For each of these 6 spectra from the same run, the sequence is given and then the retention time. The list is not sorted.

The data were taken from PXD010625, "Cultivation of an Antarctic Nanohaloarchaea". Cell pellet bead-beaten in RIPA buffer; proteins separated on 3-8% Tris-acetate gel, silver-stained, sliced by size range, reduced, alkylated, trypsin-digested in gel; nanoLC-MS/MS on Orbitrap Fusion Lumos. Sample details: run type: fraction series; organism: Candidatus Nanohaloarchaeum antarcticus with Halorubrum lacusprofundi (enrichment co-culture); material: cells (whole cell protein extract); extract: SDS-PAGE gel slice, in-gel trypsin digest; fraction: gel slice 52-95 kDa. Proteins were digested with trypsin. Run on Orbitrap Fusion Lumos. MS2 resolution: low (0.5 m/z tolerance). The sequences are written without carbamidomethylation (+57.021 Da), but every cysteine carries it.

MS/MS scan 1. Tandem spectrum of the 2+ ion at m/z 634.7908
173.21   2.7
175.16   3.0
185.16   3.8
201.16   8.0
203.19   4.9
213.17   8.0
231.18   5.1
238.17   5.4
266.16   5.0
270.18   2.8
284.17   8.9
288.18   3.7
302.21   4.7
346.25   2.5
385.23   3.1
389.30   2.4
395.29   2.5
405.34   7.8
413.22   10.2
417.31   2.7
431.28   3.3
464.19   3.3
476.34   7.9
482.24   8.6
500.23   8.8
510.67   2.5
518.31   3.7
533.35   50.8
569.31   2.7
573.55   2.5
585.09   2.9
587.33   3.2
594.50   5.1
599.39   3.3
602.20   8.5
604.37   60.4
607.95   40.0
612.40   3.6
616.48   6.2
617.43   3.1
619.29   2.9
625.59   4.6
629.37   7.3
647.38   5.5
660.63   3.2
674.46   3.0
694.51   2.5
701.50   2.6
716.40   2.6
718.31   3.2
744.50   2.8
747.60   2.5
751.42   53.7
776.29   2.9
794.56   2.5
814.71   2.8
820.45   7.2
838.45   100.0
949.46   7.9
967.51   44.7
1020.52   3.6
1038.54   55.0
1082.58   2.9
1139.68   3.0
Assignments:
y1: 175.16
a2: 203.19
b2-H2O: 213.17
b2: 231.18
b3-H2O: 284.17
b3: 302.21
y3: 405.34
b4-H2O: 413.22
b4: 431.28
y4: 476.34
b5-H2O: 500.23
b5: 518.31
y5: 533.35
y6-NH3: 587.33
y6: 604.37
b6-H2O: 647.38
b7-H2O: 718.31
y7: 751.42
y8-H2O: 820.45
y8: 838.45
y9-H2O: 949.46
y9: 967.51
y10-H2O: 1020.52
y10: 1038.54
y11: 1139.68
Ranking: {"ETAESFAGATER": "secure"}
Eluted at 25.1 min

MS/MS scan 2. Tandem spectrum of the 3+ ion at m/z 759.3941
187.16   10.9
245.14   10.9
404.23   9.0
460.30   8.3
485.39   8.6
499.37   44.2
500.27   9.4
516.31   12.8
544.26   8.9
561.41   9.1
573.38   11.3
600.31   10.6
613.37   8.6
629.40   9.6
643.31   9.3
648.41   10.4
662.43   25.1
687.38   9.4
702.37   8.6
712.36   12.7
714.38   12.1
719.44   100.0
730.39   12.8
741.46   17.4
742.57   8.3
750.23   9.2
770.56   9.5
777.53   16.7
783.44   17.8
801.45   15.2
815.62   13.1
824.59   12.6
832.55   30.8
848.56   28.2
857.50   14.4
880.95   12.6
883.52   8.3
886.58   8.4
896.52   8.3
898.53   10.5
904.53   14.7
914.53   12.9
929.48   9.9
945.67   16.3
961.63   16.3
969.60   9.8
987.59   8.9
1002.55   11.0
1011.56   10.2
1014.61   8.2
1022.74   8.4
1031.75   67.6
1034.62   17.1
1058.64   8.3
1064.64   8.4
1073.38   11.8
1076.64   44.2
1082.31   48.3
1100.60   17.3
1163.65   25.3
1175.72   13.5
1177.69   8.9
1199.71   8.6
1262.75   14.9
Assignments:
a2: 187.16
y4: 404.23
b5: 516.31
b6: 629.40
y6: 648.41
a7: 730.39
y7: 777.53
y15 2+: 824.59
y8: 848.56
b8: 886.58
y17 2+: 945.67
b9: 1014.61
y19 2+: 1031.75
y10: 1034.62
y20 2+: 1082.31
y11: 1163.65
y12: 1262.75
Ranking: {"LTGDEIEQKVESVAEMLGISK": "secure"}
Eluted at 44.2 min

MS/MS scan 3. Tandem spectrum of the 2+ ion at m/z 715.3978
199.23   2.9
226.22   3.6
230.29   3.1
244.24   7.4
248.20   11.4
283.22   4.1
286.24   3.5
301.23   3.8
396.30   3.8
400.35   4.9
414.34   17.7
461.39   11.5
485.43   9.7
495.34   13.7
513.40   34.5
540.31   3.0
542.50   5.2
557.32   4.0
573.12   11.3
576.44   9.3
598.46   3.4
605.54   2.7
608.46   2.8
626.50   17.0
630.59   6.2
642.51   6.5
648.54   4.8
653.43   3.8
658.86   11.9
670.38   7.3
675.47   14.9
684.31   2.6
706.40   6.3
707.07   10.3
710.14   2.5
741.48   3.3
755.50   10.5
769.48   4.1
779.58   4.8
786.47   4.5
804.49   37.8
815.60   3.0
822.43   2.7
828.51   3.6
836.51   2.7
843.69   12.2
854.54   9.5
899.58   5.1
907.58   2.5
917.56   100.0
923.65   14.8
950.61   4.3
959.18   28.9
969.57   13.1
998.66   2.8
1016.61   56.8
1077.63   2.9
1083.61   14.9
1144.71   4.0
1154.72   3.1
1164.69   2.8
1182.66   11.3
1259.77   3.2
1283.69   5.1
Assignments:
y2-H2O: 230.29
y2: 248.20
b3: 286.24
b4-H2O: 396.30
b4: 414.34
y4: 461.39
a5 or b9 2+: 485.43
b5-H2O: 495.34
b5: 513.40
y10 2+: 573.12
y5: 576.44
a6: 598.46
b6-H2O: 608.46
b6: 626.50
y11 2+: 630.59
y12 2+: 658.86
y6: 675.47
b7: 755.50
y7-H2O: 786.47
y7: 804.49
b8-H2O: 836.51
b8: 854.54
y8-H2O: 899.58
y8: 917.56
b9: 969.57
y9-H2O: 998.66
y9: 1016.61
b10: 1083.61
y10: 1144.71
a11: 1154.72
b11-H2O: 1164.69
b11: 1182.66
y11: 1259.77
b12: 1283.69
Ranking: {"LGDKVIEVDNVTK": "secure"}
Eluted at 27.2 min

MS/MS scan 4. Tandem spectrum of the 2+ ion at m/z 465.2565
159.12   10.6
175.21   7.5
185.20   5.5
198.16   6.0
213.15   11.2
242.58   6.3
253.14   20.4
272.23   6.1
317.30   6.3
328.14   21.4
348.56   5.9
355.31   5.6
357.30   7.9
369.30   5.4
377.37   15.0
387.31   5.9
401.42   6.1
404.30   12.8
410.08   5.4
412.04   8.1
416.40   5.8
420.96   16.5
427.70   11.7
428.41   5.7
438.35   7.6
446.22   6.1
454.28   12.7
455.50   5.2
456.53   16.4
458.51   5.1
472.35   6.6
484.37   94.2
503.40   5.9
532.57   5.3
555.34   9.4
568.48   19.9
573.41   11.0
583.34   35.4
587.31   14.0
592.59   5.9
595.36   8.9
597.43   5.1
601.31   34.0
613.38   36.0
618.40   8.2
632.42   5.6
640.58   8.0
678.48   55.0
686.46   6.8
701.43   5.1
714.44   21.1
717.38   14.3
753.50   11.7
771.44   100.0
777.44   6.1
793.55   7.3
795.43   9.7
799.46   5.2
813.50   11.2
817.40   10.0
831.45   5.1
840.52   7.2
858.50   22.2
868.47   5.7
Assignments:
b2: 159.12
y1: 175.21
b3-H2O: 198.16
b4: 317.30
y3-H2O: 369.30
y7-H2O 2+: 377.37
y3: 387.31
b5: 446.22
precursor-H2O 2+: 456.53
y4: 484.37
y5-H2O: 595.36
y5: 613.38
y6: 714.44
y7: 771.44
y8-H2O: 840.52
y8: 858.50
Ranking: {"ASGTEPLVR": "secure"}
Eluted at 24.0 min

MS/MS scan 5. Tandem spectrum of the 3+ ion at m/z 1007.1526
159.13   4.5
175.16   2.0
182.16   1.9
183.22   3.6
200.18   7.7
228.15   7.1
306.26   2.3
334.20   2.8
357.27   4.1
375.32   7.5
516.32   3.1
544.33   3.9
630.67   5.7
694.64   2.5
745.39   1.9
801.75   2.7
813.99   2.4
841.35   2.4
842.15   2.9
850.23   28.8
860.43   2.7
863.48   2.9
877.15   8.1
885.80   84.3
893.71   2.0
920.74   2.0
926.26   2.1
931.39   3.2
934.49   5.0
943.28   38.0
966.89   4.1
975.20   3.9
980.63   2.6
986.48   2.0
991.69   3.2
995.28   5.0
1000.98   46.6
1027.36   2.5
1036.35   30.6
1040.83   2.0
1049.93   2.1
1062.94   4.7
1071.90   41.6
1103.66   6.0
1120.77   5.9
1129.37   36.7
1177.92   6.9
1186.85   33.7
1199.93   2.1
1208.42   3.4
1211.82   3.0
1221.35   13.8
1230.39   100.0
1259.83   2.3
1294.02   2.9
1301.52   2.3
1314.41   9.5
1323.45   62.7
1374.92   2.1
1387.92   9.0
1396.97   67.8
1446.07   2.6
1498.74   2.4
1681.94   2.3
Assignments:
Imm-W: 159.13
y1: 175.16
a2: 200.18
b2: 228.15
b3-H2O: 357.27
b3: 375.32
b4-NH3: 544.33
b6-H2O: 745.39
y15 2+: 801.75
y16 2+: 850.23
b7-H2O: 860.43
y17 2+: 885.80
y18 2+: 943.28
y19-H2O 2+: 991.69
y19 2+: 1000.98
y20 2+: 1036.35
y21 2+: 1071.90
y10: 1103.66
y22 2+: 1129.37
y23 2+: 1186.85
y24-H2O 2+: 1221.35
y24 2+: 1230.39
y11: 1259.83
y25-H2O 2+: 1314.41
y25 2+: 1323.45
y26-H2O 2+: 1387.92
y26 2+: 1396.97
y16-NH3: 1681.94
Ranking: {"QVFWSDDAADDAPGGVERPLKATSETTR": "secure"}
Eluted at 30.5 min

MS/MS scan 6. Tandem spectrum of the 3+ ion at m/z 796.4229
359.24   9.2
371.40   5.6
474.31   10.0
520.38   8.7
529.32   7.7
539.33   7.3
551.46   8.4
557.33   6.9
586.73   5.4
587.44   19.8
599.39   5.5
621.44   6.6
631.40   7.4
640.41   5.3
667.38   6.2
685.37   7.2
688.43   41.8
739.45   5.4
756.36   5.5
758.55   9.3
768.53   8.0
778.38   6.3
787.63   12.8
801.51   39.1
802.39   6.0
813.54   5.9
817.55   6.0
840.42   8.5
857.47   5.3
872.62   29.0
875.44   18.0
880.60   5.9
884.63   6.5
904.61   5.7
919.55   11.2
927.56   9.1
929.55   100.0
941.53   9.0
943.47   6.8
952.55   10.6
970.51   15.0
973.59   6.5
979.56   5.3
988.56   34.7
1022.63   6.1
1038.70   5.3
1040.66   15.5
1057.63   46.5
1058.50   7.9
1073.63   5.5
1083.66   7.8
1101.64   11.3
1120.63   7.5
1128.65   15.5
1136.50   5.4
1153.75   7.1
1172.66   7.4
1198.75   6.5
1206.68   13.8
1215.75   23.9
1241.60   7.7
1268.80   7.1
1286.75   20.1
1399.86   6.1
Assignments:
y3: 359.24
y4: 474.31
y10 2+: 529.32
b11 2+: 551.46
b5-H2O: 557.33
y5: 587.44
y12-H2O 2+: 599.39
b13-H2O 2+: 621.44
b7-H2O: 685.37
y6: 688.43
b16 2+: 758.55
y7: 801.51
y7 M+1: 802.39
b9-H2O: 857.47
y8: 872.62
b9: 875.44
y9: 929.55
b10-H2O: 970.51
b10: 988.56
y10-NH3: 1040.66
y10: 1057.63
y10 M+1: 1058.50
a11: 1073.63
b11-H2O: 1083.66
b11: 1101.64
y11: 1128.65
b12: 1172.66
y12: 1215.75
y13: 1286.75
y14: 1399.86
Ranking: {"LSSTWGAGDIIASAQGALTLDAIR": "secure"}
Eluted at 42.3 min